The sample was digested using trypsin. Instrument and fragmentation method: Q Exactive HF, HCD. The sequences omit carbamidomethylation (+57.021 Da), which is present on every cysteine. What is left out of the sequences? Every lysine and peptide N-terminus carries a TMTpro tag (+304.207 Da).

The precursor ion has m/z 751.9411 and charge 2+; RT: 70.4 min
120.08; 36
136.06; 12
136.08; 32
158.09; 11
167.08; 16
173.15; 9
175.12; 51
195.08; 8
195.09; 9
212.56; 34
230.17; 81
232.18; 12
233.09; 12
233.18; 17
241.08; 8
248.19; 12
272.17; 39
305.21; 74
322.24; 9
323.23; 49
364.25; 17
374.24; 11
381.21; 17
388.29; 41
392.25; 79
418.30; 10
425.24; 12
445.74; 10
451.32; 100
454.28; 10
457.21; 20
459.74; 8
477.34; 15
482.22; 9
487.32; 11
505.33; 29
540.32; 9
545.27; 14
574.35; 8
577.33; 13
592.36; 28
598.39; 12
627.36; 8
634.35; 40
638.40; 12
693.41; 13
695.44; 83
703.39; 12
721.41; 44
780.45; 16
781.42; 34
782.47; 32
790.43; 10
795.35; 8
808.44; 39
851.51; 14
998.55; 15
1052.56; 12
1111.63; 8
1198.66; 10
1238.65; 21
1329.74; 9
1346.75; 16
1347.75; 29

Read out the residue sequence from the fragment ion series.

The precursor is at m/z 751.9411, its charge is 2+, and its neutral mass is 1501.868 Da.

y fragments, read from the C-terminus, starting with one water and one proton (19.018):
y1 451.32: +432.30 = K(+304.21)
y2 598.39: +147.07 = F
y3 695.44: +97.05 = P
y4 782.47: +87.03 = S
y6 998.55: +216.08 = a mass that would fit D + T, or E + S
y7 1111.63: +113.08 = L/I
The gap from the last y ion to the whole peptide (MH+) is 391.24, which corresponds to S with the terminal +304.21

The b ions, taken from the N-terminus, build up from a proton (1.007):
b1 392.25: +391.24 = S with the terminal +304.21
b2 505.33: +113.08 = L/I
b3 592.36: +87.03 = S
b4 721.41: +129.05 = E
b5 808.44: +87.03 = S
b7 1052.56: +244.12 = a mass that would fit F + P, or L/I + M
Subtract the last b ion from the whole peptide (MH+, less water): 432.30 = K(+304.21)

Matched to SLSESPFK, 1501.864 Da calc. The steps do not tell L from I, so the letters chosen there are not shown by the ladders.

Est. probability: 99%
Annotated peaks:
120.08 → imm(F)
305.21 → intact tag
364.25 → a1+
392.25 → b1+
451.32 → y1+
477.34 → a2+
487.32 → b2-H2O+
505.33 → b2+
574.35 → b3-H2O+
592.36 → b3+
598.39 → y2+
693.41 → a4+
695.44 → y3+
703.39 → b4-H2O+
721.41 → b4+
780.45 → a5+
782.47 → y4+
790.43 → b5-H2O+
808.44 → b5+
998.55 → y6+
1052.56 → b7+
1111.63 → y7+